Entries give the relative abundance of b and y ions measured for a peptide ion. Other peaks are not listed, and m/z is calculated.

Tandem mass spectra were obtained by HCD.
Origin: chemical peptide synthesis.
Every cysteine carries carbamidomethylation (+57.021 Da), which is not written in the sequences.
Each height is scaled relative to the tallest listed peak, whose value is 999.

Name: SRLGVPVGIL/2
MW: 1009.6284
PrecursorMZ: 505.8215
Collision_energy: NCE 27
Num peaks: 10
132.102 343 y1
245.186 193 y2
305.687 68 b6²⁺
383.732 337 b8²⁺
440.274 197 b9²⁺
498.329 111 y5
513.314 219 b5
709.436 279 b7
766.457 999 b8
879.541 307 b9

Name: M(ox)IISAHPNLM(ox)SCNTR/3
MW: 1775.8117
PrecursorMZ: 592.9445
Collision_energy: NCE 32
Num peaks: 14
175.119 152 y1
261.127 291 b2
374.211 133 b3
554.747 588 y9²⁺
623.277 219 y10²⁺
637.272 332 y5
658.795 53 y11²⁺
669.339 39 b6
702.311 532 y12²⁺
758.853 999 y13²⁺
784.308 99 y6
897.392 141 y7
1011.435 122 y8
1108.487 748 y9

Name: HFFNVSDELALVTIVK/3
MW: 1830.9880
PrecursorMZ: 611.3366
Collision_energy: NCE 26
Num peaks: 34
147.113 80 y1
246.181 98 y2
273.627 16 b4²⁺
285.135 57 b2
323.161 85 b5²⁺
336.736 18 y6²⁺
359.265 81 y3
366.677 64 b6²⁺
372.255 27 y7²⁺
424.190 49 b7²⁺
428.797 35 y8²⁺
432.203 34 b3
460.313 262 y4
488.712 186 b8²⁺
545.254 195 b9²⁺
546.246 299 b4
559.381 474 y5
580.772 140 b10²⁺
637.314 41 b11²⁺
645.314 378 b5
672.465 648 y6
686.848 21 b12²⁺
732.346 160 b6
737.372 17 b13²⁺
743.503 999 y7
847.373 280 b7
856.587 247 y8
976.416 929 b8
985.629 68 y9
1089.500 91 b9
1100.656 128 y10
1160.537 165 b10
1187.688 46 y11
1273.621 23 b11

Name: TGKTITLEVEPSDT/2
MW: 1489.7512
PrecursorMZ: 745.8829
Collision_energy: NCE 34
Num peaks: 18
120.066 80 y1
159.076 9 b2
235.092 129 y2
287.171 98 b3
322.124 95 y3
388.219 130 b4
419.177 999 y4
422.742 30 b8²⁺
472.277 10 b9²⁺
501.303 135 b5
548.220 39 y5
585.324 15 b11²⁺
602.351 92 b6
695.359 21 y13²⁺
715.435 104 b7
844.477 148 b8
943.546 87 b9
1072.589 110 b10

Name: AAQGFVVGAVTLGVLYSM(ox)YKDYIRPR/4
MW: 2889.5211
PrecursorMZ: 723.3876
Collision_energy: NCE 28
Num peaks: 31
136.074 191 immonium Y
143.081 52 b2
175.119 69 y1
271.140 98 b3
328.162 48 b4
352.714 92 y5²⁺
503.250 65 y11³⁺
573.968 77 y13³⁺
574.298 118 b6
630.670 79 y15³⁺
664.352 134 y16³⁺
672.840 100 y10²⁺
673.367 156 b7
704.420 86 y5
721.054 53 y18³⁺
730.388 91 b8
740.061 373 y19³⁺
754.372 339 y11²⁺
773.084 242 y20³⁺
801.425 144 b9
810.914 352 y12²⁺
860.448 196 y13²⁺
888.959 999 y14²⁺
900.494 106 b10
945.501 270 y15²⁺
996.025 488 y16²⁺
1001.541 85 b11
1045.559 233 y17²⁺
1081.077 86 y18²⁺
1109.588 465 y19²⁺
1159.122 122 y20²⁺

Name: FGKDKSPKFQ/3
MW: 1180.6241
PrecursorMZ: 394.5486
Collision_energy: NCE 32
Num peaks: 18
147.076 922 y1
205.097 114 b2
260.150 199 y4²⁺
294.145 721 y2
332.177 194 b6²⁺
333.192 66 b3
422.240 476 y3
444.751 323 b8²⁺
448.219 401 b4
517.785 332 y9²⁺
518.285 231 b9²⁺
519.293 999 y4
576.314 189 b5
606.325 260 y5
663.346 112 b6
734.420 150 y6
849.446 180 y7
888.494 64 b8

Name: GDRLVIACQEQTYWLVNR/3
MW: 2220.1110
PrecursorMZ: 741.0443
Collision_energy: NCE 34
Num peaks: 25
175.119 320 y1
289.162 382 y2
329.157 115 b3
388.230 467 y3
442.241 144 b4
443.234 60 b8²⁺
501.314 648 y4
541.309 475 b5
571.785 44 b10²⁺
654.393 769 b6
686.338 36 b12²⁺
687.394 999 y5
725.430 705 b7
850.457 694 y6
860.909 34 b14²⁺
885.461 310 b8
917.451 33 b15²⁺
951.505 638 y7
1013.520 200 b9
1079.563 433 y8
1142.562 245 b10
1208.606 221 y9
1270.621 57 b11
1336.664 45 y10
1371.669 54 b12

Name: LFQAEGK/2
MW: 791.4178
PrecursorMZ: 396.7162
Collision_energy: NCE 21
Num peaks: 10
147.113 31 y1
204.134 76 y2
261.160 323 b2
266.640 21 y5²⁺
333.177 33 y3
340.174 121 y6²⁺
389.218 64 b3
404.214 237 y4
532.273 999 y5
679.341 512 y6

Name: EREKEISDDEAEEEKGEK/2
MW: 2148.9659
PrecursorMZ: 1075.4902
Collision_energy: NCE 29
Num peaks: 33
147.113 18 y1
276.155 24 y2
286.151 50 b2
333.177 309 y3
415.194 46 b3
461.272 323 y4
543.289 82 b4
590.314 140 y5
672.331 107 b5
716.315 35 b12²⁺
719.357 112 y6
780.837 50 b13²⁺
785.415 124 b6
845.358 70 b14²⁺
848.400 57 y7
872.447 34 b7
909.405 303 b15²⁺
919.437 108 y8
937.916 226 b16²⁺
987.474 341 b8
1002.437 999 b17²⁺
1010.969 326 y17²⁺
1048.479 293 y9
1102.501 253 b9
1163.506 264 y10
1231.544 92 b10
1302.581 54 b11
1365.565 70 y12
1431.623 100 b12
1478.649 30 y13
1560.666 79 b13
1689.709 109 b14
1817.804 71 b15

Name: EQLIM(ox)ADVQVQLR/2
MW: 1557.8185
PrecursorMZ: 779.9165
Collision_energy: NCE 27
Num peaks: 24
175.119 96 y1
258.108 390 b2
288.203 105 y2
371.193 483 b3
416.262 260 y3
484.277 103 b4
515.330 187 y4
538.282 122 y9²⁺
594.824 132 y10²⁺
631.312 43 b5
643.389 275 y5
651.366 114 y11²⁺
702.349 20 b6
715.395 11 y12²⁺
742.457 211 y6
817.376 15 b7
857.484 385 y7
916.444 26 b8
928.521 669 y8
1044.503 11 b9
1075.556 999 y9
1143.571 23 b10
1188.641 349 y10
1301.725 170 y11

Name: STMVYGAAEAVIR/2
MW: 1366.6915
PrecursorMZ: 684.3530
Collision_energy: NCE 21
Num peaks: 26
175.119 41 y1
189.087 39 b2
288.203 63 y2
320.127 227 b3
387.271 44 y3
419.196 469 b4
458.309 71 y4
475.259 45 y9²⁺
524.793 38 y10²⁺
582.259 158 b5
587.351 117 y5
590.313 148 y11²⁺
639.281 39 b6
640.837 4 y12²⁺
658.388 220 y6
710.318 57 b7
729.425 126 y7
781.355 39 b8
786.447 754 y8
910.398 29 b9
949.510 999 y9
981.435 30 b10
1048.579 190 y10
1080.503 21 b11
1179.619 51 y11
1193.587 11 b12

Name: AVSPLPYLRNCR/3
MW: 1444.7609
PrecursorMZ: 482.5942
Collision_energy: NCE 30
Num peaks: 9
171.113 143 b2
175.119 16 y1
258.145 29 b3
489.751 409 y7²⁺
546.293 108 y8²⁺
594.819 432 y9²⁺
638.335 999 y10²⁺
687.869 15 y11²⁺
978.494 13 y7